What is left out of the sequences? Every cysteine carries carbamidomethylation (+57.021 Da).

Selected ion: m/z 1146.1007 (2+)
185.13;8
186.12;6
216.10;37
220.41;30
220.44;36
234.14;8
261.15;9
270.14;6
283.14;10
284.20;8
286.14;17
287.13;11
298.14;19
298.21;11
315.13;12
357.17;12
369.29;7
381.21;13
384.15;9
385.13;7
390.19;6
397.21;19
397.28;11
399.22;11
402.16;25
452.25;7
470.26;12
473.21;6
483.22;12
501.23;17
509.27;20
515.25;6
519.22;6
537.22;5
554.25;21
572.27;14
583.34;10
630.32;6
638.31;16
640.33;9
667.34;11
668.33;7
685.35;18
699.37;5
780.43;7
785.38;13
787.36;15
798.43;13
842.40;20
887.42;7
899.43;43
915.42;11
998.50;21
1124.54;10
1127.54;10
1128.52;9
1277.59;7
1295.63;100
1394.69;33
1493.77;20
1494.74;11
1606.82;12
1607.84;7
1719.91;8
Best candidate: SQADVALLVVPAEVGGFEGAFSK (99%)
Modified residues: none
Calculated monoisotopic mass: 2290.1845 Da
Mass error: +1.0 ppm
Backbone bonds with an ion: 19 of 22
Protein: Elongation factor 1-alpha (PF3D7_1357000, Q8I0P6)
Protein positions: 107-129
Protein's organism: Plasmodium falciparum
Measured neutral mass: 2290.187 Da
Termini: one end was not made by the enzyme
Residues the ladder does not order: S1-Q2, P11-A12, S22-K23
Explained peaks:
1295.63	y13
899.43	y9
216.10	b2
1394.69	y14
402.16	b4
998.50	y10
554.25	b6-H2O
842.40	y8
1493.77	y15
509.27	y5
298.14	PAE internal
685.35	b7
501.23	b5
286.14	ADV internal
638.31	y6
572.27	b6
381.21	y3
798.43	b8
785.38	y7
315.13	QAD internal
483.22	b5-H2O
357.17	ADVA internal
397.28	VALL internal
287.13	b3
399.22	DVAL internal
298.21	ALL internal
667.34	b7-H2O
1127.54	y11
384.15	b4-H2O
185.13	AL internal
1719.91	y17
284.20	VAL internal
234.14	y2
1277.59	y13-H2O
452.25	y4
668.33	b7-NH3
780.43	b8-H2O
385.13	b4-NH3

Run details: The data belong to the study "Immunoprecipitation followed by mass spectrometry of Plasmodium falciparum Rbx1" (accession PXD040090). The material is from Plasmodium falciparum 3D7. Experimental condition: genotype: episomal PfRbx1-myc expression; treatment: Myc-Trap immunoprecipitation; extract: anti-Myc immunoprecipitate eluate. The peptides result from digestion with trypsin. Instrument: Q Exactive HF (fragmentation by HCD).